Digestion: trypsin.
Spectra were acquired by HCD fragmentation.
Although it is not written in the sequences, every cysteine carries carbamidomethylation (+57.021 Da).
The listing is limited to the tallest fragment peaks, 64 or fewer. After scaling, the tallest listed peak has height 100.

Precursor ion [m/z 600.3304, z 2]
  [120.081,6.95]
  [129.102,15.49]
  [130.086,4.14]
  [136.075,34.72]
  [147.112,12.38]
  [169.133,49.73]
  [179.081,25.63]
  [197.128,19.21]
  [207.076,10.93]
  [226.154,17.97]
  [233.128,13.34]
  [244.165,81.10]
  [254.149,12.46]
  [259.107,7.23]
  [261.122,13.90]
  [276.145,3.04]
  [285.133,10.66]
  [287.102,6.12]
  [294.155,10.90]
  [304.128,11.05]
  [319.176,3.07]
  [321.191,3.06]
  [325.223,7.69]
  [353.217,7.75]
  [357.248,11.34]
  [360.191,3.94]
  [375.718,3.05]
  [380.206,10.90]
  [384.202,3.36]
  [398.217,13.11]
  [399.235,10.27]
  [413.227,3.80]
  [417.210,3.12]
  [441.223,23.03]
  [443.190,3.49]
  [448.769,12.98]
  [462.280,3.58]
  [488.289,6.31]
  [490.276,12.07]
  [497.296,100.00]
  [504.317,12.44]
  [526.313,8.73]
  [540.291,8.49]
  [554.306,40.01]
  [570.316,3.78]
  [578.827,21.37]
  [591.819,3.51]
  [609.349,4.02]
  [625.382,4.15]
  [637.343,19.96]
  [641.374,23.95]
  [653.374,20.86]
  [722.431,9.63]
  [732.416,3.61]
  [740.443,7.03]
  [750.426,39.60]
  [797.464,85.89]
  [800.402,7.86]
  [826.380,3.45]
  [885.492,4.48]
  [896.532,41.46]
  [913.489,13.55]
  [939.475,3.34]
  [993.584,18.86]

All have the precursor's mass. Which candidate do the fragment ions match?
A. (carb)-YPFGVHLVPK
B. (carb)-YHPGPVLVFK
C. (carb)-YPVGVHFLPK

Candidate C.

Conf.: 99%
Peaks accounted for:
y1: 147.112
y2: 244.165
y3: 357.248
y4: 504.317
y5: 641.374
y5²⁺: 321.191
y6: 740.443
y7: 797.464
y7²⁺: 399.235
y8: 896.532
y8²⁺: 448.769
y9: 993.584
y9²⁺: 497.296
b1: 207.076
b2: 304.128
y1-H2O: 129.102
y1-NH3: 130.086
y2-H2O: 226.154
a1: 179.081
precursor-NH3²⁺: 591.819
internal PV-CO: 169.133
internal PV: 197.128
internal PVG: 254.149
internal HF: 285.133
internal GVH: 294.155
internal PVGV: 353.217
internal VHF: 384.202
internal HFL: 398.217
internal GVHF: 441.223
internal PVGVH: 490.276
internal PVGVHF: 637.343
Imm-F: 120.081
Imm-Y: 136.075